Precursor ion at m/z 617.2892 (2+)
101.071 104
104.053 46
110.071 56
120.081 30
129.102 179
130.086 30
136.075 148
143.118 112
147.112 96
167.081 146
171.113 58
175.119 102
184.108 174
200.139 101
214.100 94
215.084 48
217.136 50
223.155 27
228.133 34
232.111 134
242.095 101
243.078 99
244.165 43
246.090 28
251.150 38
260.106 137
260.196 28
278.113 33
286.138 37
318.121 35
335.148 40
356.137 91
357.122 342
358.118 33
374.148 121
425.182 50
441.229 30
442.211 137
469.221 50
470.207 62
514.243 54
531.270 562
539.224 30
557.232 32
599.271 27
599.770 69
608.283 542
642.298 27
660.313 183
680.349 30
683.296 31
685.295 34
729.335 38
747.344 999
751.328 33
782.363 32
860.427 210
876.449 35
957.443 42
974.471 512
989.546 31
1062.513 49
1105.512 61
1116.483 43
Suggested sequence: QMNISEPVC[Carbamidomethyl]R (very high)
Modifications: carbamidomethylation on C9; Error: -0.3 ppm; Matched intensity: 70%
Identified fragments: 101.07 [a1]; 104.05 [immonium M]; 175.12 [y1]; 200.14 [int(NI-CO)]; 228.13 [int(NI)]; 232.11 [a2]; 242.10 [b2-H2O]; 243.08 [b2-NH3]; 246.09 [int(MN)]; 260.11 [b2]; 318.12 [y2-NH3]; 335.15 [y2]; 356.14 [b3-H2O]; 357.12 [b3-NH3]; 374.15 [b3]; 469.22 [b4-H2O]; 470.21 [b4-NH3]; 514.24 [y4-NH3]; 531.27 [y4]; 557.23 [b5-NH3]; 608.28 [parent-H2O^2]; 642.30 [y5-H2O]; 660.31 [y5]; 685.30 [b6-H2O]; 729.34 [y6-H2O]; 747.34 [y6]; 860.43 [y7]; 957.44 [y8-NH3]; 974.47 [y8]; 1105.51 [y9]

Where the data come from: The digest was prepared with trypsin. The instrument was Orbitrap Exploris 480, and the fragmentation method was HCD.